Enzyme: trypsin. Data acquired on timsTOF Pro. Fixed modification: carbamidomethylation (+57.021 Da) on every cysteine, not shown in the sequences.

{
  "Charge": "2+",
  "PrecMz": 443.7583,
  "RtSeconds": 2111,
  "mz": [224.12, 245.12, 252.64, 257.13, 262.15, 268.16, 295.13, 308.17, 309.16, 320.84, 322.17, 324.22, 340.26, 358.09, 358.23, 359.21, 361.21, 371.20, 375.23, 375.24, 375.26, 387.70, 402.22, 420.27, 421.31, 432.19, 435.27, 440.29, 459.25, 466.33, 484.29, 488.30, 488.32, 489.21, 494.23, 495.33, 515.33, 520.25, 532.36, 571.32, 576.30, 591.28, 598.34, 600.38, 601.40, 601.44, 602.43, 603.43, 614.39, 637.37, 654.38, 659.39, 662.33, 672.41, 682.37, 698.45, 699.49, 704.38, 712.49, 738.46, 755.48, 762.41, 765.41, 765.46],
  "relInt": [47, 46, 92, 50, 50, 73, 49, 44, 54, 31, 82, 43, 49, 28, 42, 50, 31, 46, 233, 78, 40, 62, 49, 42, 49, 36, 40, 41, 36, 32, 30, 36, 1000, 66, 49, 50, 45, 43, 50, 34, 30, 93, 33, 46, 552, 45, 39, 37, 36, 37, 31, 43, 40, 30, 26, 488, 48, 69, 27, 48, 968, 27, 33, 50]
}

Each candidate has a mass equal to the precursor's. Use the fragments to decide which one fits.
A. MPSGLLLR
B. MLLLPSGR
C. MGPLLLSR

Result: C, MGPLLLSR. Series b and y, matched ions: 1 for A, 1 for B and 6 for C.

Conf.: confident
Explained peaks:
262.15: y2
375.24: y3
488.32: y4
601.40: y5
698.45: y6
738.46: y7-NH3
755.48: y7